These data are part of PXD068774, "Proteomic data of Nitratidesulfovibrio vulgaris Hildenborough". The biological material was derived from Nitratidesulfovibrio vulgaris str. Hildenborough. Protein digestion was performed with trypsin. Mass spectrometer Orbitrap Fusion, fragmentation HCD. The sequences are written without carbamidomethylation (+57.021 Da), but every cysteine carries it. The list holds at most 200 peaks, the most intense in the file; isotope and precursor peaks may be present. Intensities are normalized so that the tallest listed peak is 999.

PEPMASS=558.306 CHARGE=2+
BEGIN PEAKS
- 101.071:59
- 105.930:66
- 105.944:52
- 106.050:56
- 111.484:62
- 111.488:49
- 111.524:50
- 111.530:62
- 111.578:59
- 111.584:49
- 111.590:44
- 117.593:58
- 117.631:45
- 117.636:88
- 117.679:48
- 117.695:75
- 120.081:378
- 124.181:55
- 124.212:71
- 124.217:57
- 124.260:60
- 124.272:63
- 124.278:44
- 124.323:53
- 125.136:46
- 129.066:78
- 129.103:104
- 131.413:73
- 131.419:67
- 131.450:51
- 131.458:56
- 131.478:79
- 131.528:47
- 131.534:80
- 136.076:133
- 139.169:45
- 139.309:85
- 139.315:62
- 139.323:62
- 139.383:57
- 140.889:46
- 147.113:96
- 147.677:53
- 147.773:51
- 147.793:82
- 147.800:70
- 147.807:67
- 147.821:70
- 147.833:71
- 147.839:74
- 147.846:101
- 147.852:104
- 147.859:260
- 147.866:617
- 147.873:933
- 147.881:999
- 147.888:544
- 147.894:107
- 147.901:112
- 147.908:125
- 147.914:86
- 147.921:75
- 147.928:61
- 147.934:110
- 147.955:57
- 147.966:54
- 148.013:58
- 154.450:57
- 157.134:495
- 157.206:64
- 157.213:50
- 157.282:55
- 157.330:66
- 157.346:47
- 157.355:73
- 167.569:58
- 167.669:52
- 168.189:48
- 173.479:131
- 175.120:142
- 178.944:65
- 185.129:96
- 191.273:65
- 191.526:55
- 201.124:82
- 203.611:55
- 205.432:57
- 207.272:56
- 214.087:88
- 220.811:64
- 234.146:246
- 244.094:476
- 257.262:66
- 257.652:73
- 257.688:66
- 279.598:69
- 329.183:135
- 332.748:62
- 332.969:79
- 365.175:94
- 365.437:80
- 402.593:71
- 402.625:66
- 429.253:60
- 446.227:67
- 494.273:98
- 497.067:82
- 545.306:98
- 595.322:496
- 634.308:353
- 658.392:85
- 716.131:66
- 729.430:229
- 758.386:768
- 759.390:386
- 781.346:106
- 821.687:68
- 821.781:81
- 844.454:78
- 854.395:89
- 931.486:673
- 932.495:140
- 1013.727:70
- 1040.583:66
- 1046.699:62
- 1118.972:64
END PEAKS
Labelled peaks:
mz,ion
931.486,y8
157.134,a2
729.430,y6
175.120,y1
932.495,y8+i
545.306,y4
185.129,b2
658.392,y5
844.454,y7
101.071,immonium Q
Sequences that fit:
#1 AISDAIEQIR [90%]
Molecular formula: C47H82N14O17; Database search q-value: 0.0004; From protein: Homoserine dehydrogenase (hom, Q72DN9); Neutral mass: 1114.597 Da; Order not shown by the fragments: A1-I2, E7-I9